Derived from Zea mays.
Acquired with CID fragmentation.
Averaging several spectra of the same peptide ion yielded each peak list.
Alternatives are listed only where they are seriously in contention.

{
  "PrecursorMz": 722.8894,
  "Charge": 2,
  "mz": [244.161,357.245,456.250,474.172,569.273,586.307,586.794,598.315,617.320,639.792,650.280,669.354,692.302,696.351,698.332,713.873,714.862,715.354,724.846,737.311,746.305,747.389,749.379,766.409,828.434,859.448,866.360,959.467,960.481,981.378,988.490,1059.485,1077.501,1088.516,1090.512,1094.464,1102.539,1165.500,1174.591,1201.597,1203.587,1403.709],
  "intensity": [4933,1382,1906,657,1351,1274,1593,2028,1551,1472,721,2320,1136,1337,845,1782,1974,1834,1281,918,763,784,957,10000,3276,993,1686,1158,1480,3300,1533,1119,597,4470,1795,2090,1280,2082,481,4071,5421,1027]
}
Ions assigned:
mz,ion
244.161,y2
357.245,y3
474.172,internal TNEE
586.307,b5
617.320,y5
698.332,b6-NH3
713.873,precursor-H2O^2+
715.354,b6
828.434,b7
859.448,y7
959.467,b8
988.490,y8
1088.516,b9
1102.539,y9
1201.597,b10
1203.587,y10
Matches:
  KLTNEEIMEIPK	0.99
Modified residues: none; Elemental formula: C63H109N15O21S; Calculated mass: 1443.7643 Da; Share of listed intensity explained: 44%